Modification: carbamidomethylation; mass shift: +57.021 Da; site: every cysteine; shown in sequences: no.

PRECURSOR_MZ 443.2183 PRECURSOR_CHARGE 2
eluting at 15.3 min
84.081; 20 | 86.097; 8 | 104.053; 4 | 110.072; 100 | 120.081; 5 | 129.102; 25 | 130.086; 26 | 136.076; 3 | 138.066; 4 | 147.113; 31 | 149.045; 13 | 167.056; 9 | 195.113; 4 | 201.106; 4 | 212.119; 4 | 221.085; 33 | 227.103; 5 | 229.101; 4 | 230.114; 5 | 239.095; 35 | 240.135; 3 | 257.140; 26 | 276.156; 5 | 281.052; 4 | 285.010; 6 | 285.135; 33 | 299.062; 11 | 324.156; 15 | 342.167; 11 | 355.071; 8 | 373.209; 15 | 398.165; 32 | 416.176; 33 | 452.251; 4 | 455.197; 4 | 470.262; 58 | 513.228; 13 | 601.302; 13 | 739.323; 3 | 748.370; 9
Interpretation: HFMPPEK
Confidence in the match: near certain
Modified residues: none
Formula: C41H60N10O10S
Cleavages seen: 6 of 6
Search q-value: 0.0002
Neutral mass: 884.422 Da
Cleavage: one end was not made by the enzyme
Peak assignments: 84.081 = K-NH3 immonium | 104.053 = M immonium | 110.072 = H immonium | 120.081 = F immonium | 129.102 = y1-H2O | 130.086 = y1-NH3 | 147.113 = y1 | 195.113 = internal PP | 201.106 = internal MP-CO | 227.103 = internal PE | 229.101 = internal MP | 257.140 = a2 | 276.156 = y2 | 285.135 = b2 | 324.156 = internal PPE | 373.209 = y3 | 398.165 = b3-H2O | 416.176 = b3 | 452.251 = y4-H2O | 455.197 = internal MPPE | 470.262 = y4 | 513.228 = b4 | 601.302 = y5 | 739.323 = b6 | 748.370 = y6

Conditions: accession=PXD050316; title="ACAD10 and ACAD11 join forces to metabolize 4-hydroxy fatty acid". Source species: Homo sapiens. Sample details: material: cell lysate affinity pull-down; extract: anti-HA pull-down. Protease for the digest: trypsin. Fragmentation was carried out by HCD, with Orbitrap Fusion Lumos as the instrument.